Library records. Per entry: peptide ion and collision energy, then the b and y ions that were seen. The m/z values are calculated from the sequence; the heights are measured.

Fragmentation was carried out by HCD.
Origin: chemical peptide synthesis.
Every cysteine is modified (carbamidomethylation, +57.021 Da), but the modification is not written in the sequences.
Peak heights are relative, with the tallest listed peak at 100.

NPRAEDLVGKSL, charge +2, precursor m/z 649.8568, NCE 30
```
[132.102, 4] y1
[219.134, 15] y2
[347.229, 14] y3
[398.701, 3] b7^2
[404.250, 26] y4
[503.319, 5] y5
[540.793, 10] b10^2
[568.284, 4] b5
[584.309, 49] b11^2
[592.835, 4] y11^2
[616.403, 7] y6
[683.311, 33] b6
[796.395, 34] b7
[895.463, 100] b8
[952.485, 56] b9
[1080.580, 14] b10
```

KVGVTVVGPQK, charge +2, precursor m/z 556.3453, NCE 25
```
[228.171, 25] b2
[429.246, 25] y4
[728.430, 50] y7
[884.520, 100] y9
[983.588, 75] y10
```

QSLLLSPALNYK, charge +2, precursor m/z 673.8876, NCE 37
```
[147.113, 20] y1
[216.098, 52] b2
[310.176, 38] y2
[329.182, 73] b3
[353.200, 6] y6^2
[442.266, 7] b4
[537.303, 38] y4
[608.340, 15] y5
[705.393, 100] y6
[792.425, 75] y7
[905.509, 36] y8
[1018.593, 14] y9
[1131.677, 5] y10
[1218.709, 2] y11
```

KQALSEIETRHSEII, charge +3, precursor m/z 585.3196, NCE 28
```
[110.071, 3] immonium H
[132.102, 22] y1
[245.186, 19] y2
[257.161, 3] b2
[328.198, 2] b3
[428.238, 4] y7^2
[441.282, 2] b4
[528.314, 1] b5
[549.301, 4] y9^2
[578.820, 4] b10^2
[598.320, 2] y5
[613.822, 1] y10^2
[647.349, 8] b11^2
[657.357, 14] b6
[690.865, 7] b12^2
[713.880, 3] y12^2
[749.399, 15] y13^2
[754.421, 2] y6
[755.386, 100] b13^2
[770.441, 3] b7
[811.928, 30] b14^2
[813.428, 16] y14^2
[855.468, 4] y7
[899.483, 3] b8
[984.511, 6] y8
[1097.595, 1] y9
[1313.670, 1] y11
```

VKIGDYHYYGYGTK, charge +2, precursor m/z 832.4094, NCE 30
```
[147.113, 34] y1
[228.171, 68] b2
[248.160, 24] y2
[305.182, 38] y3
[341.255, 34] b3
[468.245, 18] y4
[494.730, 6] y8^2
[513.303, 18] b5
[525.267, 34] y5
[576.261, 15] y9^2
[633.775, 2] y10^2
[662.286, 32] y11^2
[676.366, 8] b6
[680.322, 6] b11^2
[688.330, 49] y6
[718.828, 100] y12^2
[782.875, 55] y13^2
[813.425, 16] b7
[851.393, 52] y7
[976.489, 11] b8
[988.452, 42] y8
[1139.552, 9] b9
[1151.516, 35] y9
[1196.573, 6] b10
[1266.543, 12] y10
[1323.564, 74] y11
[1359.637, 8] b11
[1436.648, 56] y12
```

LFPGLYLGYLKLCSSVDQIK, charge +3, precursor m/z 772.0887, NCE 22
```
[261.160, 27] b2
[755.900, 13] y13^2
[812.442, 7] y14^2
[893.974, 10] y15^2
[979.027, 7] y17^2
[1027.553, 100] y18^2
```

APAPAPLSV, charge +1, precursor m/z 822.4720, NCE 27
```
[169.097, 9] b2
[205.118, 2] y2
[240.134, 16] b3
[318.202, 1] y3
[337.187, 18] b4
[408.224, 54] b5
[415.255, 87] y4
[486.292, 6] y5
[505.277, 3] b6
[583.345, 100] y6
[618.361, 22] b7
[654.382, 16] y7
[705.393, 10] b8
[751.435, 9] y8
```

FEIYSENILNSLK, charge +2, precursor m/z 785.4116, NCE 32
```
[147.113, 3] y1
[260.197, 2] y2
[277.118, 100] b2
[347.229, 6] y3
[390.202, 15] b3
[461.272, 15] y4
[574.356, 14] y5
[687.440, 4] y6
[801.483, 8] y7
[930.525, 7] y8
[1017.557, 28] y9
[1180.621, 26] y10
[1293.705, 9] y11
```

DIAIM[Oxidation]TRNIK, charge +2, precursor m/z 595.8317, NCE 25
```
[147.113, 23] y1
[229.118, 40] b2
[260.197, 8] y2
[300.155, 52] b3
[374.240, 5] y3
[389.716, 4] y6^2
[413.239, 11] b4
[446.258, 26] y7^2
[466.237, 7] b8^2
[481.776, 100] y8^2
[522.779, 8] b9^2
[530.341, 5] y4
[538.318, 59] y9^2
[560.275, 3] b5
[631.389, 15] y5
[778.424, 40] y6
[817.424, 5] b7
[891.508, 22] y7
[931.467, 14] b8
[962.545, 39] y8
[1044.551, 28] b9
```